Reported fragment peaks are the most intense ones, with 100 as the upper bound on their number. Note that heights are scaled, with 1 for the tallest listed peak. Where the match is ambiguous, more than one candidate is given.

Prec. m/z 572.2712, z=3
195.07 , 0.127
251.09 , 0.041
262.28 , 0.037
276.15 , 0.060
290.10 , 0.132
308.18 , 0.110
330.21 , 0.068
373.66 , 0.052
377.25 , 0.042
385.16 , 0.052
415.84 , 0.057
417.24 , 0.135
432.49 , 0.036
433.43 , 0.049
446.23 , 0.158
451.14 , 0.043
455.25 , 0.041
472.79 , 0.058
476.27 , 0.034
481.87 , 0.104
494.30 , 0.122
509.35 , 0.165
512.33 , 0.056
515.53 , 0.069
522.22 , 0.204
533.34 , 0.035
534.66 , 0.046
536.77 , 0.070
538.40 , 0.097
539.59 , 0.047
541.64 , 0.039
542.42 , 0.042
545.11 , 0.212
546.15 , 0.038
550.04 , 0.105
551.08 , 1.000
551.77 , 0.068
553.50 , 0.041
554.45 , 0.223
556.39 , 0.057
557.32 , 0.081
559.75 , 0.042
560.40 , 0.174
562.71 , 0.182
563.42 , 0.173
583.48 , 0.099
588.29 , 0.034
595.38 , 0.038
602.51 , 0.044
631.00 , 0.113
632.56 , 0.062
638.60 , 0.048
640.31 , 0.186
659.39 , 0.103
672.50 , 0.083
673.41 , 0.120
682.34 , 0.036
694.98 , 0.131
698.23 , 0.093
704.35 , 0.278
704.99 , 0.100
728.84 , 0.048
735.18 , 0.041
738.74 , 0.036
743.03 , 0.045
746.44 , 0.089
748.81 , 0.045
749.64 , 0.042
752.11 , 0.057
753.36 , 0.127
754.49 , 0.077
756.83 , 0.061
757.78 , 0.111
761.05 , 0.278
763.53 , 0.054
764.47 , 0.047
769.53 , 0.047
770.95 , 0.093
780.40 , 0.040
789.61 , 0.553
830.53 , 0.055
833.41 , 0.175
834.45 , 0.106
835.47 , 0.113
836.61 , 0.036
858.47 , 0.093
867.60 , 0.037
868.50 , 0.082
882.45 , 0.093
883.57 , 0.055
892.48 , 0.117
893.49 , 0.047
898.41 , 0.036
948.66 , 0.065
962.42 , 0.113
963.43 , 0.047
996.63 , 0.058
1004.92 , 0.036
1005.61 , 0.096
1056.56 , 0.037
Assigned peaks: [(451.14, "y3"), (522.22, "y4"), (659.39, "y5"), (746.44, "y6"), (833.41, "y7"), (417.24, "y7++"), (962.42, "y8"), (481.87, "y8++"), (538.40, "y9++"), (631.00, "y12++"), (704.35, "y13++"), (761.05, "y14++"), (789.61, "y15++"), (195.07, "b2"), (308.18, "b3"), (455.25, "b4"), (512.33, "b5"), (640.31, "b7"), (753.36, "b8"), (377.25, "b8++"), (882.45, "b9"), (1056.56, "b11"), (770.95, "b15++"), (290.10, "b3-H2O"), (494.30, "b5-H2O"), (754.49, "b8 isotope"), (834.45, "y7 isotope"), (883.57, "b9 isotope"), (963.43, "y8 isotope")]
Match: HGLFGAGIESSHAM(+15.99)ER
P(correct): 0.99
Modifications: oxidation on M14; Chemical formula: C72H111N23O24S; Explained intensity: 38%; Cleavages seen: 13 of 15; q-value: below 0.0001; Observed mass: 1713.792 Da; Stretches of unproven order: A6-G7, M14-E15

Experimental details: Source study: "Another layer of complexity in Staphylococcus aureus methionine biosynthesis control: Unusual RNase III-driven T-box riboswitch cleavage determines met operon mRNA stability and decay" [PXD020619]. Sample species: Staphylococcus aureus subsp. aureus str. Newman. Conditions of this sample: strain: Newman; material: cells; medium: chemically defined medium without methionine; treatment: methionine addition after methionine deprivation; dose: 10 mM methionine; time: 60 min after methionine addition; method: Orbitrap Elite, label-free. Protease for the digest: trypsin. Fragmentation mode: CID. Low-resolution MS/MS; allow 0.5 m/z on fragment masses.